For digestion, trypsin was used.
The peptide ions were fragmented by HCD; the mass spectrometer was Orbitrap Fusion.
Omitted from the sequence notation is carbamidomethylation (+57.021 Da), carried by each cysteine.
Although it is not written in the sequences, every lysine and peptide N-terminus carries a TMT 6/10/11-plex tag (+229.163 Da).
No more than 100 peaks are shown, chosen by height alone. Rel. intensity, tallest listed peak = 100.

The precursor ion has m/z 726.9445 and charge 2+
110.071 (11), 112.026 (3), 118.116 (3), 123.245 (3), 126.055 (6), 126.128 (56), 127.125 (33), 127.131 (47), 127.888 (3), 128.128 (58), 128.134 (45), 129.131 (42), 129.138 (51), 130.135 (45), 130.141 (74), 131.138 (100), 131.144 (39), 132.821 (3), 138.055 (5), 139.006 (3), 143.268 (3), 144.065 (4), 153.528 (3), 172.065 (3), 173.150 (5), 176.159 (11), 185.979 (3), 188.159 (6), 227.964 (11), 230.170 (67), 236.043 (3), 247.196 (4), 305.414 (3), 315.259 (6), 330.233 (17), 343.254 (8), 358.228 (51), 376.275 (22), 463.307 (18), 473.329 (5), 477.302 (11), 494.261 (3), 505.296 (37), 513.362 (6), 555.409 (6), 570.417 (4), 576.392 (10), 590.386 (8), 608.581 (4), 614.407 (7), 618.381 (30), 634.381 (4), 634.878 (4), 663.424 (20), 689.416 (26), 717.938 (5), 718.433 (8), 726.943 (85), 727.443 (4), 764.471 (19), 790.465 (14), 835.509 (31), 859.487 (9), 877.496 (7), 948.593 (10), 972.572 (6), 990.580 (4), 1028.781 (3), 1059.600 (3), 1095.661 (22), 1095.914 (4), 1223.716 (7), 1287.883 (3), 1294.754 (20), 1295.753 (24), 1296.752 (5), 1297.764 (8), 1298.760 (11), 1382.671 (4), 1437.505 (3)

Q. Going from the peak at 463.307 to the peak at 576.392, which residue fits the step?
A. The two peaks differ by 113.085; this matches leucine or isoleucine (L/I), residue mass 113.084.

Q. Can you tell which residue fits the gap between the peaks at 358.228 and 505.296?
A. Gap: 147.068 | Match: phenylalanine (F) | Residue mass: 147.068

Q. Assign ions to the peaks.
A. 376.28 = y1+, 463.31 = y2+, 576.39 = y3+, 663.42 = y4+, 764.47 = y5+, 835.51 = y6+, 948.59 = y7+, 1095.66 = y8+, 358.23 = b1+, 505.30 = b2+, 618.38 = b3+, 689.42 = b4+, 790.47 = b5+, 877.50 = b6+, 990.58 = b7+, 859.49 = b6-H2O+, 972.57 = b7-H2O+, 1059.60 = b8-H2O+, 330.23 = a1+, 477.30 = a2+, 590.39 = a3+, 717.94 = p-H2O++, 718.43 = p-NH3++, 726.94 = p++, 230.17 = tag ion, 126.13 = reporter, 127.13 = reporter, 127.13 = reporter, 128.13 = reporter, 128.13 = reporter, 129.13 = reporter, 129.14 = reporter, 130.14 = reporter, 130.14 = reporter, 131.14 = reporter, 131.14 = reporter, 727.44 = p++ M+1

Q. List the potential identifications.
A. QFLATSLSK - very high

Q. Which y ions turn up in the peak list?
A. y1, y2, y3, y4, y5, y6, y7 and y8.